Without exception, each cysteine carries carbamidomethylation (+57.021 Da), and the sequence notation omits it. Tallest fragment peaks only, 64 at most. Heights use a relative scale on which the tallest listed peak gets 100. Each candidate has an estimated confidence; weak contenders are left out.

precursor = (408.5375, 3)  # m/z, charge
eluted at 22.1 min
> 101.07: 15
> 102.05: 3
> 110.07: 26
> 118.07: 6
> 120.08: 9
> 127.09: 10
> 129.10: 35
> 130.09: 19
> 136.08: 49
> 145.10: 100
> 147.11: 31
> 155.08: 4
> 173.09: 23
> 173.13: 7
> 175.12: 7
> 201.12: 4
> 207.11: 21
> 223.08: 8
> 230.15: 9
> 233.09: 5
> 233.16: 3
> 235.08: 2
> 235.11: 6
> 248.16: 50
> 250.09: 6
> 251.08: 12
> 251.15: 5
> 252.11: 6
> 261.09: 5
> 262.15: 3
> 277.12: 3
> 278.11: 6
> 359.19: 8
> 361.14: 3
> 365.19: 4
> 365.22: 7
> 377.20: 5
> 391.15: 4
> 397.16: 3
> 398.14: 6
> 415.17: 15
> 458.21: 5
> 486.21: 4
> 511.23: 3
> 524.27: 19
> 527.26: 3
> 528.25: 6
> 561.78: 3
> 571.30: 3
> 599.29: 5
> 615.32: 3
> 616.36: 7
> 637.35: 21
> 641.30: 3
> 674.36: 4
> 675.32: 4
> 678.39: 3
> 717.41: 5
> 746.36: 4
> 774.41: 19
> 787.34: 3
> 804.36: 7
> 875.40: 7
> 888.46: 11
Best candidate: TAYNHLFETK - 99%
Modifications: none | Chemical formula: C56H82N14O17 | Monoisotopic mass: 1222.5982 Da | Error: -6.2 ppm | Intensity explained: 74% | Source protein: Peptidyl-prolyl cis-trans isomerase FKBP3 (FKBP3, Q00688) | Residues: 61-70 | Precursor neutral mass: 1222.591 Da | Residues the ladder does not order: none
Identified fragments: 147.11 is y1 | 248.16 is y2 | 377.20 is y3 | 524.27 is y4 | 637.35 is y5 | 774.41 is y6 | 888.46 is y7 | 561.78 is y9^2 | 173.09 is b2 | 129.10 is y1-18 | 130.09 is y1-17 | 230.15 is y2-18 | 359.19 is y3-18 | 155.08 is b2-18 | 145.10 is a2 | 207.11 is int(AY-28) | 235.11 is int(AY) | 251.15 is int(HL) | 252.11 is int(NH) | 277.12 is int(FE) | 278.11 is int(YN) | 365.19 is int(NHL) | 415.17 is int(YNH) | 486.21 is int(AYNH) | 527.26 is int(HLFE) | 528.25 is int(YNHL) | 102.05 is immonium E | 110.07 is immonium H | 120.08 is immonium F | 136.08 is immonium Y

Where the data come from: Sampled organism(s): Homo sapiens. Sample conditions: clinical group: histologically normal; time: adult; material: monocytes; extract: basic reversed-phase peptide fractionation; method: basic reversed-phase fractionation, LTQ Orbitrap Velos; fraction: 08. How were the ions fragmented? By HCD.